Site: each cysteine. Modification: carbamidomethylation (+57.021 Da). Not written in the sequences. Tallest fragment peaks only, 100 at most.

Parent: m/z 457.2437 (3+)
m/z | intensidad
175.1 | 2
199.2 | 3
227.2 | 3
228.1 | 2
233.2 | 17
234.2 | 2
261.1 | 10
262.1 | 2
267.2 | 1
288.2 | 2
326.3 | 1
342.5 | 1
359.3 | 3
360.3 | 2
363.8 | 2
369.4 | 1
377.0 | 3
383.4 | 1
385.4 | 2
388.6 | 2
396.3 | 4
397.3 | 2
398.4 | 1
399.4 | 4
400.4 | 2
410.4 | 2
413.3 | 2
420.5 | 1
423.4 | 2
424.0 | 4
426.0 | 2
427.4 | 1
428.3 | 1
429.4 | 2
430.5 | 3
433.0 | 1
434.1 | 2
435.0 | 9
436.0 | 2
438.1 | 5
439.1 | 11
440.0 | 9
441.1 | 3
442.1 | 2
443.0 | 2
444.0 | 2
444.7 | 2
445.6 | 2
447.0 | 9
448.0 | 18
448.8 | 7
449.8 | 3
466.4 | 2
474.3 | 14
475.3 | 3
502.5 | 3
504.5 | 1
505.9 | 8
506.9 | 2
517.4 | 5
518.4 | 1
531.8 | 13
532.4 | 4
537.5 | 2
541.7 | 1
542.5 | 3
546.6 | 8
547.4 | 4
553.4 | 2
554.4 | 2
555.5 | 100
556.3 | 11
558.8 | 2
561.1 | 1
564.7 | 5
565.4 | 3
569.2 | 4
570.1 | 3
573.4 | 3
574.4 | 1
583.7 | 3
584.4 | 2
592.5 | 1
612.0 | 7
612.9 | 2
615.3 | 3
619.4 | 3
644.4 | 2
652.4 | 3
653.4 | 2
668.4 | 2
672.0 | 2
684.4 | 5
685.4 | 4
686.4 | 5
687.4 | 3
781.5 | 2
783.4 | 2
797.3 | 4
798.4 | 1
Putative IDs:
#1 FIVNHDAVDALR | near certain, 99%
Modifications: none; Elemental formula: C61H96N18O18; Theoretical neutral mass: 1368.7150 Da; Matched intensity: 37%; Backbone bonds with an ion: 6 of 11; Observed mass: 1368.709 Da; Residues the ladder does not order: F1-I2, N4-D6, V8-D9, L11-R12
Assignments: 555.5 [y10^2] | 233.2 [a2] | 474.3 [y4 or b4] | 261.1 [b2] | 505.9 [y9^2] | 797.3 [b7] | 573.4 [y5] | 359.3 [y3] | 644.4 [y6] | 288.2 [y2] | 574.4 [y5 M+1] | 798.4 [b7 M+1]

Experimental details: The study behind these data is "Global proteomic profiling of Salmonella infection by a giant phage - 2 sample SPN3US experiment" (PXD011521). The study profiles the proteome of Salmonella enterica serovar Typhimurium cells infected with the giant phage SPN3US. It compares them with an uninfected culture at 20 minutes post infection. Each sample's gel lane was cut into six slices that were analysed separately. Proteolytic enzyme: trypsin. The data come from LTQ Orbitrap Velos. Fragment m/z values are accurate only to about 0.5.